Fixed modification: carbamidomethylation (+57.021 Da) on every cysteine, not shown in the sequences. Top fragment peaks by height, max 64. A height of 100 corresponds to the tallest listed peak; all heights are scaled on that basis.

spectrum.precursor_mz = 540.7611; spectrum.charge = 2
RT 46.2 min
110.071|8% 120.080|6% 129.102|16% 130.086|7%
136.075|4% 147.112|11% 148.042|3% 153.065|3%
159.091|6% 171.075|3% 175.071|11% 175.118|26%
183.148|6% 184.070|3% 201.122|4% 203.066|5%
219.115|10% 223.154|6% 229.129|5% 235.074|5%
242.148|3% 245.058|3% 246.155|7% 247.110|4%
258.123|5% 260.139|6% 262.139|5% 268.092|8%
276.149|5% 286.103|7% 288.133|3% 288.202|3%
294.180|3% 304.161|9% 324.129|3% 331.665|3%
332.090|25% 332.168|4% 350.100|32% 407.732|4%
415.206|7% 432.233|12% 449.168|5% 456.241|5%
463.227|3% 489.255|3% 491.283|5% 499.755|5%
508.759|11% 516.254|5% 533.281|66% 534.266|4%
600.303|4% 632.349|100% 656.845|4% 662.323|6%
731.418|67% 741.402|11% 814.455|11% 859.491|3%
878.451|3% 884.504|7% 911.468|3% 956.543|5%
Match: DSM[Oxidation]VVTWAR
Chance of being right: 0.99
PTMs: oxidation on M3; Chemical formula: C46H73N13O15S; Calculated monoisotopic mass: 1079.5070 Da; Share of listed intensity explained: 69%; Backbone bonds with an ion: 7 of 8; Species: Homo sapiens; Measured neutral mass: 1079.508 Da; Order not fixed by the main ion series: D1-S2
Peak assignments: 175.118 (y1), 246.155 (y2), 432.233 (y3), 533.281 (y4), 632.349 (y5), 731.418 (y6), 878.451 (y7), 203.066 (b2), 350.100 (b3), 449.168 (b4), 229.129 (y2-NH3), 415.206 (y3-NH3), 516.254 (y4-NH3), 814.455 (y7-CH4SO), 286.103 (b3-CH4SO), 332.090 (b3-H2O), 175.071 (a2), 508.759 (precursor-CH4SO++), 201.122 (int. VT), 219.115 (int. M[Oxidation]V-CO), 235.074 (int. SM[Oxidation]), 247.110 (int. M[Oxidation]V), 258.123 (int. WA), 260.139 (int. TW-CO), 288.133 (int. TW), 159.091 (W immonium)

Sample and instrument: Origin (species): Homo sapiens. Sample details: clinical group: histologically normal; time: adult; material: heart; extract: SDS-PAGE gel protein fractionation; method: gel fractionation, LTQ Orbitrap Elite; fraction: 03. Cleaved with trypsin. Frag. method: HCD.